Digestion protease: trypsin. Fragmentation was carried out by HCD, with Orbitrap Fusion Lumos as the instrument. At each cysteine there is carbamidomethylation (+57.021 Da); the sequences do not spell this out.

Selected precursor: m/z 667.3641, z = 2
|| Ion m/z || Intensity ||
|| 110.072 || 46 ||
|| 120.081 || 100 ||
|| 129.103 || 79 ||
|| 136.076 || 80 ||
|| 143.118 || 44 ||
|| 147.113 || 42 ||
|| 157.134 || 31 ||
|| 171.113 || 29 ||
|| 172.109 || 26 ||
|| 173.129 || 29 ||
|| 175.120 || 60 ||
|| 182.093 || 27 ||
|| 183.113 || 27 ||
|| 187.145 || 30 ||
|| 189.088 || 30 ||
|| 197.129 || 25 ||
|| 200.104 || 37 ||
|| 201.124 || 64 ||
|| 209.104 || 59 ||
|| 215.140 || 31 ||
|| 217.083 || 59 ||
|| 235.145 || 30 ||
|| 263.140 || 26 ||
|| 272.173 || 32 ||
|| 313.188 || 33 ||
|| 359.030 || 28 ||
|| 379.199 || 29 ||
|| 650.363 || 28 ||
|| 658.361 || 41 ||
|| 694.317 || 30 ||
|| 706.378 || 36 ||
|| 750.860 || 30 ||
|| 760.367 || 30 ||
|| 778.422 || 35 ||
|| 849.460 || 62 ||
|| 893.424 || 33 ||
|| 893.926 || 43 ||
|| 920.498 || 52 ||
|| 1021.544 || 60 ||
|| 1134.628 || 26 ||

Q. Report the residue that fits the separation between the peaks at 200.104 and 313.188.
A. The gap is 113.084, which matches leucine or isoleucine (L/I), residue mass 113.084.

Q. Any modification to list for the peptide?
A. None.

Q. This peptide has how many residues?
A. Number of residues: 13.

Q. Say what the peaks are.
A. 175.120 [y(1) +R] | 650.363 [y(6)] | 778.422 [y(7) +Q] | 849.460 [y(8) +A] | 920.498 [y(9) +A] | 1021.544 [y(10) +T] | 1134.628 [y(11) +L] | 200.104 [b(2) +QA] | 313.188 [b(3) +L] | 182.093 [b(2)-H2O] | 172.109 [a(2)] | 658.361 [precursor-H2O^2] | 136.076 [immonium Y]

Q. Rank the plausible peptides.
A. QALTAAQAALGYR
Estimated probability: 99%

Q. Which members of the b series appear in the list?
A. b2 and b3.